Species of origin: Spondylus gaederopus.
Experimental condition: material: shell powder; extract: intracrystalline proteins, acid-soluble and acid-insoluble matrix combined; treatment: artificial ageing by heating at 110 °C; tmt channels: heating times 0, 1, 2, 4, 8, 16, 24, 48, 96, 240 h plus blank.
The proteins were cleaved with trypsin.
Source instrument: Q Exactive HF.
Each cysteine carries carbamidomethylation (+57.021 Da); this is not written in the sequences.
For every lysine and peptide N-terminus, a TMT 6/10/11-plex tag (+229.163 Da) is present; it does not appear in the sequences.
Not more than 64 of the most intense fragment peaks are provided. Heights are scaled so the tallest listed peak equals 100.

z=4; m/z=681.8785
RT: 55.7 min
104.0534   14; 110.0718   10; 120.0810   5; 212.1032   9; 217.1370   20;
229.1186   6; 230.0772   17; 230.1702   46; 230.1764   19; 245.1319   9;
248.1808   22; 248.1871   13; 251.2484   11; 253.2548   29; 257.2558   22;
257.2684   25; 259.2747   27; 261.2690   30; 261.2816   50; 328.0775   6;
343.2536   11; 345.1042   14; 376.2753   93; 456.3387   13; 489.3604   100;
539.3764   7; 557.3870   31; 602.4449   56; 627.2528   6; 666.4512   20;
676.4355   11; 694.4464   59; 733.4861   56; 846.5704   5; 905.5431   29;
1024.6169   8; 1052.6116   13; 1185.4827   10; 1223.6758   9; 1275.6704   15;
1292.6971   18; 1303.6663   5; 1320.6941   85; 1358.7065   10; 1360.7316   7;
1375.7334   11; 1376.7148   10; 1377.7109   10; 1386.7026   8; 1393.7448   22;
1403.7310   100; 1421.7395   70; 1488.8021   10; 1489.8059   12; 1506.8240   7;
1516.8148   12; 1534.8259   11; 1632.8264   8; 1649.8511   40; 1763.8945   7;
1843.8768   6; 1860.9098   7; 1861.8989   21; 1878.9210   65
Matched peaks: 104.0534 [immonium M], 110.0718 [immonium H], 120.0810 [immonium F], 212.1032 [PN internal], 217.1370 [IM-CO internal], 229.1186 [LD internal], 230.0772 [DN internal], 230.1702 [intact tag], 245.1319 [IM internal], 343.2536 [b1], 345.1042 [DND internal], 376.2753 [y1], 456.3387 [b2], 489.3604 [y2], 539.3764 [b3-H2O], 557.3870 [b3], 602.4449 [y3], 627.2528 [PNFNGN(-17.03) internal], 666.4512 [a4], 676.4355 [b4-H2O], 694.4464 [b4], 733.4861 [y4], 846.5704 [y5], 905.5431 [b6], 1024.6169 [a7], 1052.6116 [b7], 1223.6758 [b9], 1292.6971 [a10], 1303.6663 [b10-NH3], 1320.6941 [b10], 1393.7448 [a11], 1403.7310 [b11-H2O], 1421.7395 [b11], 1506.8240 [a12], 1516.8148 [b12-H2O], 1534.8259 [b12], 1632.8264 [b13-NH3], 1649.8511 [b13], 1763.8945 [b14], 1860.9098 [b15-H2O], 1861.8989 [b15-NH3], 1878.9210 [b15]
Peptide call: IITHPNFNGN(-17.03)TLDNDIMLIK
Confidence in the match: 60%
Other contenders: IITHPNFN(-17.03)GNTLDNDIMLIK (10%)
Same sequence; the site is what is uncertain.
Precursor neutral mass: 2723.485 Da